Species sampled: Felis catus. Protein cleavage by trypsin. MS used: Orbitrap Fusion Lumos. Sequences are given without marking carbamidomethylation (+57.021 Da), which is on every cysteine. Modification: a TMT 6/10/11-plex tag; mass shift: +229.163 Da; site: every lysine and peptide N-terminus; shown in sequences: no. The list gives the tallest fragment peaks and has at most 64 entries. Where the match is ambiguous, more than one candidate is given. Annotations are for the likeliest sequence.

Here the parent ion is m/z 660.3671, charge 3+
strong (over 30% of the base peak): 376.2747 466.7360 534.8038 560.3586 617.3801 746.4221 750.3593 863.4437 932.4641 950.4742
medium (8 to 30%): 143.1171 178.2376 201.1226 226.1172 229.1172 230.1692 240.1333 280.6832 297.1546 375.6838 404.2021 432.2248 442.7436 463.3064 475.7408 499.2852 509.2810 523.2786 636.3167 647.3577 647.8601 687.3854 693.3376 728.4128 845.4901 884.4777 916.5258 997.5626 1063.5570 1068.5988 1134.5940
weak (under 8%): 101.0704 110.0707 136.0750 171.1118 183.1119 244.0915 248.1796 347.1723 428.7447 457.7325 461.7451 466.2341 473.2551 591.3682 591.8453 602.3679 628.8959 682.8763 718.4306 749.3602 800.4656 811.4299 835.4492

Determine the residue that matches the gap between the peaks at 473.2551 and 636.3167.
For a gap of 163.0616, the match is tyrosine (Y), with residue mass 163.0633.

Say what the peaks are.
y1 +K = 376.2747, y2 +S = 463.3064, y3 +P = 560.3586, y3²⁺ = 280.6832, y4 +G = 617.3801, y5 +E = 746.4221, y6 +V = 845.4901, y7 +A = 916.5258, b3 +DAG = 473.2551, b4 +Y = 636.3167, b5 +G = 693.3376, b6 +G = 750.3593, b7 +I = 863.4437, b8 +S = 950.4742, b9 +L = 1063.5570, b10 +A = 1134.5940, y5-H2O = 728.4128, b8-H2O = 932.4641, a7 = 835.4492, int GI-CO = 143.1171, int GI = 171.1118, int IS-H2O = 183.1119, int IS = 201.1226, int VE = 229.1172, imm Y = 136.0750, tag ion = 230.1692

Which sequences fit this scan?
DAGYGGISLAVEGPSK
Confidence: confident

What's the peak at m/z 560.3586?
The peak at m/z 560.3586 is assigned to y3, which represents the last 3 residues (PSK), charge 1+.

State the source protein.
Calponin-homology (CH) domain-containing protein (FLNB, A0ABI7YC43), residues 2060 to 2075.